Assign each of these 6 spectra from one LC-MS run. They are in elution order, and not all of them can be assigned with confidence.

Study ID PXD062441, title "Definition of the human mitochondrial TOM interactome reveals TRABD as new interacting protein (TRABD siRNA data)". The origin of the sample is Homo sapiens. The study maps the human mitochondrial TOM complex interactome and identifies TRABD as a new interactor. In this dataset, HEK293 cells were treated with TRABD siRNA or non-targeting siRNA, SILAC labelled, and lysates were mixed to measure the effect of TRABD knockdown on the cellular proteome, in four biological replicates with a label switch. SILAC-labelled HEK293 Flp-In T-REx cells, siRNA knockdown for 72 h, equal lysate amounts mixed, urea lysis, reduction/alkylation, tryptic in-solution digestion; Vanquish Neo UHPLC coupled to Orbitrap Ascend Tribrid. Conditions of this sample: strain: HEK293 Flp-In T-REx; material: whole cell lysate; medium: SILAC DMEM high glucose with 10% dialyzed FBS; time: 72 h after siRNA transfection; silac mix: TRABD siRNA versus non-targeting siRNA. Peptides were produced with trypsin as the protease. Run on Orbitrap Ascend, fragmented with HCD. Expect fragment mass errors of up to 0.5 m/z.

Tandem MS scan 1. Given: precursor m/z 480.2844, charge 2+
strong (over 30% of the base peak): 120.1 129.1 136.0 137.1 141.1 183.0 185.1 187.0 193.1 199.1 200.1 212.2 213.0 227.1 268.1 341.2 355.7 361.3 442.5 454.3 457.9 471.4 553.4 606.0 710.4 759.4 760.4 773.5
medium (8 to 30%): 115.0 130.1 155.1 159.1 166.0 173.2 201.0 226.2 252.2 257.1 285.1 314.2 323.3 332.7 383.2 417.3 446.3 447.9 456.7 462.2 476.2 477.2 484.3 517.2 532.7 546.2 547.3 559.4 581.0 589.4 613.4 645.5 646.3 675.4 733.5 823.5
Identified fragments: 185.1 = y1+; 471.4 = parent-H2O++; 476.2 = b4+; 484.3 = y4+; 613.4 = y5+; 710.4 = y6+; 823.5 = y7+
Shortlist:
#1 K[+8.0142]LPEELGR[+10.0083]: good, 90%

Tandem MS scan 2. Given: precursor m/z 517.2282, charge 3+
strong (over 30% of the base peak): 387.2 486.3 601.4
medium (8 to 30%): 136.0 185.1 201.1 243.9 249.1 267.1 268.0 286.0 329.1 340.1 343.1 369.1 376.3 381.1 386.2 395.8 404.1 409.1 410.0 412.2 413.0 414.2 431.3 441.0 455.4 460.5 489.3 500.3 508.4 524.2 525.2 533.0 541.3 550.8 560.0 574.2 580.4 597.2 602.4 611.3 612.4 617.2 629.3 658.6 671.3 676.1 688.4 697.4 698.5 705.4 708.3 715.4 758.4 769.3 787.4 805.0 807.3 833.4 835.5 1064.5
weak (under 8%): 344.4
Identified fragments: 185.1 = y1+; 249.1 = a2+; 286.0 = y2+; 344.4 = b5++; 386.2 = a3+; 387.2 = y3+; 414.2 = b3+; 486.3 = y4+; 533.0 = b8++; 574.2 = b4+; 601.4 = y5+; 602.4 = y5+ isotope; 671.3 = b5-NH3+; 688.4 = b5+; 715.4 = y6+; 835.5 = b6+; 1064.5 = b8+
Shortlist:
#1 FEHC[+57.0215]NFNDVTTR[+10.0083]: firm, 99%

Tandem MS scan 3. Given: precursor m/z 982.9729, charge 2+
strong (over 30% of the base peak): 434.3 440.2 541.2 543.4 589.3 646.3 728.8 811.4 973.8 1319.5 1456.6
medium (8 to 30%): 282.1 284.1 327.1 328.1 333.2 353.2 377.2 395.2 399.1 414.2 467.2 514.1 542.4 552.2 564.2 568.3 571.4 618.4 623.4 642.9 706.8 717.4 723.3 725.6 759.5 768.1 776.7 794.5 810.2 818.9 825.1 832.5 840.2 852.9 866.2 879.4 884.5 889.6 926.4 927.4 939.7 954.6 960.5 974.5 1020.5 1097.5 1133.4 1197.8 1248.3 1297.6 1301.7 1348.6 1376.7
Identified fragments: -
Shortlist: none found

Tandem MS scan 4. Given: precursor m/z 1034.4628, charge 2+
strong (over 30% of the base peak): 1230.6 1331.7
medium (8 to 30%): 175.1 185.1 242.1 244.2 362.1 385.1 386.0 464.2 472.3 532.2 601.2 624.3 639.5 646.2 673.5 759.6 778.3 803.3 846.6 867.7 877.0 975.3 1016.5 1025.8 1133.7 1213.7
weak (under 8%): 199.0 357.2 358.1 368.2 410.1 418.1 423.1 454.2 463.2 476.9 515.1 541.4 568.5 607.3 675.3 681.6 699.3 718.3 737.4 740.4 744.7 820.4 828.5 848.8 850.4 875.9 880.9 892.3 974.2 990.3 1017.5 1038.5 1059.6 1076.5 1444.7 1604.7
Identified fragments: 464.2 = b4+; 568.5 = y5+; 607.3 = b5-NH3+; 624.3 = b5+; 699.3 = y6+; 737.4 = b6+; 803.3 = y14++; 820.4 = b7-H2O+; 828.5 = y7-H2O+; 846.6 = y7+; 975.3 = y8+ or b9-NH3+; 1025.8 = parent-H2O++; 1059.6 = y9-NH3+; 1133.7 = y10+; 1213.7 = y11-NH3+; 1230.6 = y11+; 1331.7 = y12+; 1444.7 = y13+; 1604.7 = y14+
Shortlist:
#1 FDSNC[+57.0215]ITPGTEFMDNLAK[+8.0142]: firm, 99%

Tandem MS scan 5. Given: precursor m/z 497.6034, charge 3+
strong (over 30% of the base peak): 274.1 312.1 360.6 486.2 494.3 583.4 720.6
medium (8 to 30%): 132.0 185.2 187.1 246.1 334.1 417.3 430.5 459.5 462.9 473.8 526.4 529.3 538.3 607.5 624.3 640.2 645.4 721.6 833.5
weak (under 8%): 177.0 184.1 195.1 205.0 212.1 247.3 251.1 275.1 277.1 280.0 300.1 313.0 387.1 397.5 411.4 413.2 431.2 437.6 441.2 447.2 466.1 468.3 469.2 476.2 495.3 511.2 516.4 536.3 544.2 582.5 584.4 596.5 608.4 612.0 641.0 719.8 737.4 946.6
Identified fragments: 184.1 = a2+; 185.2 = y1+; 195.1 = b2-NH3+; 212.1 = b2+; 300.1 = y2+; 360.6 = y6++; 417.3 = y7++; 473.8 = y8++; 526.4 = y4+; 529.3 = y9-H2O++; 538.3 = y9++; 583.4 = y5+; 584.4 = y5+ isotope; 596.5 = b11++; 612.0 = y10++; 720.6 = y6+; 721.6 = y6+ isotope; 833.5 = y7+; 946.6 = y8+
Shortlist:
#1 NPGFEIIHGLLDR[+10.0083]: firm, 99%

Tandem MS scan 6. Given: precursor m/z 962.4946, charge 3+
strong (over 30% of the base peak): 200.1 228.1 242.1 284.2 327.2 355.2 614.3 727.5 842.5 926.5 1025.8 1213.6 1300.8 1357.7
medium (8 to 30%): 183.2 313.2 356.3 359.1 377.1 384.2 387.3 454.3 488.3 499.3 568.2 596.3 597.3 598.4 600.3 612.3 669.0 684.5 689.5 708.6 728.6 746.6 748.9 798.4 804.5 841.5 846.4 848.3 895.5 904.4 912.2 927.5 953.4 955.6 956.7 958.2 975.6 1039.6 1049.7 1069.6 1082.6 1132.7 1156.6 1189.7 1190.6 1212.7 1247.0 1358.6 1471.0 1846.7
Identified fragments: 200.1 = a2+; 228.1 = b2+; 242.1 = y2+; 327.2 = b3+; 355.2 = y3+; 454.3 = y4+; 596.3 = b6-H2O+ or y5-H2O+; 614.3 = y5+ or b6+; 708.6 = b14++; 727.5 = y6+; 728.6 = y6+ isotope; 798.4 = b8+; 841.5 = a9+ or y16-H2O++; 842.5 = y7+; 926.5 = b10+; 927.5 = b10+ isotope; 955.6 = y8+; 1039.6 = b11+; 1069.6 = y9+; 1156.6 = y10+; 1213.6 = y11+; 1300.8 = b13+ or y12+; 1357.7 = y13+; 1358.6 = y13+ isotope
Shortlist:
#1 NLVSEAIAAGIFNDLGSGSNIDLC[+57.0215]VISK[+8.0142]: firm, 98%